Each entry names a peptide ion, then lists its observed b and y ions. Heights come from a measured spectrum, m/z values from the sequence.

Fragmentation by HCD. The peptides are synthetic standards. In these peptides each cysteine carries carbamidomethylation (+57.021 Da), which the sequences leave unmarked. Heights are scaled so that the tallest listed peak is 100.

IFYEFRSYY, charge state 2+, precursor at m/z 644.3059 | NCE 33
182.08 6 y1
261.16 21 b2
345.14 1 y2
424.22 1 b3
514.23 1 y7++
553.27 1 b4
588.28 5 y4
700.33 1 b5
735.35 36 y5
856.44 2 b6
864.39 37 y6
943.47 2 b7
1027.45 100 y7
1106.53 2 b8
1174.52 25 y8

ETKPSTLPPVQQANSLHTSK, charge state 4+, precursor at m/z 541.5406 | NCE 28
147.11 5 y1
234.14 1 y2
335.19 4 y3
336.69 1 y6++
379.21 1 b7++
427.73 1 b8++
437.23 2 y12+++
469.58 100 y13+++
472.25 6 y4
476.26 1 b9++
540.96 15 y15+++
557.29 8 y10++
602.32 1 y17+++
606.82 4 y11++
644.33 12 b6
655.35 55 y12++
672.37 2 y6
703.87 88 y13++
757.41 17 b7
786.41 4 y7
857.45 3 y8
985.51 2 y9
1113.56 2 y10

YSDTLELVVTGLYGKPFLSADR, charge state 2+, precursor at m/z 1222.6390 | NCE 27
175.12 24 y1
448.22 16 y4
709.30 16 b6
762.41 13 y14++
805.42 77 y7
822.39 22 b7
921.46 41 b8
933.52 22 y8
990.54 55 y9
1020.52 30 b9
1040.08 25 y19++
1121.57 17 b10
1153.60 56 y10
1323.71 68 y12
1424.75 68 y13
1523.82 100 y14
1622.89 42 y15

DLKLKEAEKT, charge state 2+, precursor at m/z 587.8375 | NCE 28
120.07 67 y1
229.12 100 b2
473.78 48 y8++
528.31 8 b9++
598.39 27 b5
927.51 2 b8
946.56 47 y8
1055.61 42 b9

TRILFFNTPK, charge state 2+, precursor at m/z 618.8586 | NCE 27
147.11 6 y1
244.17 100 y2
258.16 7 b2
345.21 12 y3
371.24 2 b3
446.76 3 b7++
459.26 5 y4
484.32 8 b4
497.28 9 b8++
545.81 1 b9++
568.33 2 y9++
606.32 8 y5
631.39 16 b5
753.39 7 y6
778.46 12 b6
866.48 5 y7
892.50 21 b7
979.56 10 y8
993.55 66 b8

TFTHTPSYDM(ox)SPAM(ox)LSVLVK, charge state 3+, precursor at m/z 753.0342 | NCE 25
147.11 25 y1
246.18 8 y2
249.12 7 b2
359.27 9 y3
458.33 4 y4
487.29 100 y9++
525.73 25 b9++
530.81 20 y10++
545.37 6 y5
588.28 19 b5
599.25 23 b10++
604.32 12 y11++
642.76 10 b11++
658.45 10 y6
805.49 13 y7
876.52 7 y8
935.43 8 b8
973.58 60 y9
1050.45 16 b9
1060.61 19 y10
1284.52 15 b11

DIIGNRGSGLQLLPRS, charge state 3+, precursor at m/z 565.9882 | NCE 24
106.05 1 y1
229.12 29 b2
236.65 1 y4++
262.15 1 y2
293.19 1 y5++
342.20 6 b3
357.22 4 y6++
359.20 20 y3
399.22 1 b4
413.76 1 y7++
435.73 2 b9++
472.29 15 y4
492.27 3 b10++
513.27 1 b5
556.30 11 b11++
585.37 23 y5
592.35 1 y11++
612.84 7 b12++
649.37 4 y12++
669.37 5 b6
669.38 5 b13++
677.88 68 y13++
713.43 10 y6
734.42 100 y14++
795.96 1 b15++
813.42 1 b8
870.44 5 b9
983.53 5 b10
1111.59 3 b11
1224.67 1 b12

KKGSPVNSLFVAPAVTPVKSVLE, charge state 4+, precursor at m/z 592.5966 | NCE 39
129.10 100 b2++
148.06 85 y1
249.66 3 b5++
257.20 5 b2
261.14 32 y2
386.23 51 y7++
399.73 9 b8++
401.25 11 b4
436.76 4 y8++
456.27 16 b9++
466.27 4 b14+++
499.29 3 b15+++
529.80 33 b10++
565.33 23 b17+++
570.34 8 y11++
575.34 36 y5
579.34 31 b11++
597.37 18 b6
605.86 6 y12++
614.86 43 b12++
663.38 17 b13++
674.41 11 y6
698.90 14 b14++
711.41 12 b7
748.44 4 b15++
771.46 77 y7
798.45 14 b8
872.51 19 y8
911.53 15 b9
971.58 5 y9
1042.61 4 y10
1058.60 14 b10
1139.67 5 y11
1157.67 11 b11
1228.70 17 b12

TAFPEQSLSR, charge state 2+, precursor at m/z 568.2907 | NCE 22
173.09 23 b2
175.12 1 y1
262.15 1 y2
320.16 28 b3
375.24 1 y3
408.71 54 y7++
417.21 1 b4
462.27 2 y4
482.25 100 y8++
517.77 1 y9++
546.26 1 b5
590.33 3 y5
674.31 1 b6
719.37 3 y6
761.35 1 b7
816.42 91 y7
961.46 1 b9
963.49 15 y8
1034.53 1 y9

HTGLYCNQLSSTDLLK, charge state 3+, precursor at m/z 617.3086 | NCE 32
147.11 53 y1
239.11 17 b2
260.20 28 y2
286.64 10 b5++
366.66 12 b6++
373.28 19 y3
409.22 55 b4
423.68 18 b7++
487.71 18 b8++
488.31 6 y4
572.28 81 b5
631.29 5 b11++
676.39 31 y6
732.31 29 b6
763.42 100 y7
846.36 15 b7
876.50 85 y8
974.41 35 b8
1087.50 6 b9